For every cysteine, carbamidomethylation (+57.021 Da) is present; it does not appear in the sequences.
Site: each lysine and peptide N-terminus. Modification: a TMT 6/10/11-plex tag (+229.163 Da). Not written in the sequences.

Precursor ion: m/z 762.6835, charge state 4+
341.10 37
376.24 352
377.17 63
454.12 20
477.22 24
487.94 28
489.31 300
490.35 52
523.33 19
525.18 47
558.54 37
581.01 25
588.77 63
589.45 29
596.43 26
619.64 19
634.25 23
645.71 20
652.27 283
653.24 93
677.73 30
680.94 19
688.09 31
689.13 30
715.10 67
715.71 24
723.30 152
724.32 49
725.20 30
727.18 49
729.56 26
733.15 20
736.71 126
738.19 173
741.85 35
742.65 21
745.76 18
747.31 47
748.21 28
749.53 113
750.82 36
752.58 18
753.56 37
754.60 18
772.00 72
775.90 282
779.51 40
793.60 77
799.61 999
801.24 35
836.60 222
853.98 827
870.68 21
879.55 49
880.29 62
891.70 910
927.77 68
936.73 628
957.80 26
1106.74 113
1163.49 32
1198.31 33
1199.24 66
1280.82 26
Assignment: ELDLEENKLESLPNEIAYLK, probability 99%
Modifications: only the fixed ones
Share of listed intensity explained: 33%
Bonds covered: 7 of 19
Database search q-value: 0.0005
Source protein: Leucine-rich repeat protein SHOC-2 (Shoc2, O88520)
Neutral mass: 3046.705 Da
Peak labels:
y1: 376.24
y2: 489.31
y3: 652.27
y4: 723.30
y11++: 753.56
b9++: 772.00
b12++: 936.73
b15++: 1106.74
y5 or b10++: 836.60
y1 M+1: 377.17
y2 M+1: 490.35
y3 M+1: 653.24
y4 M+1: 724.32

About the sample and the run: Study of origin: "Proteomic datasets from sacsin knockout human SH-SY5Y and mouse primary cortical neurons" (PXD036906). This one is from Mus musculus. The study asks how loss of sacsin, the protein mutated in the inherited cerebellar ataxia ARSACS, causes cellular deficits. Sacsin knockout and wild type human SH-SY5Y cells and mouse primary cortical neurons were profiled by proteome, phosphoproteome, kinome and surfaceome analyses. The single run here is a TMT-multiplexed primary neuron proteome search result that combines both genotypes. Protease used: trypsin. Method used for fragmentation: CID. The fragment scans are low resolution (about ±0.5 m/z).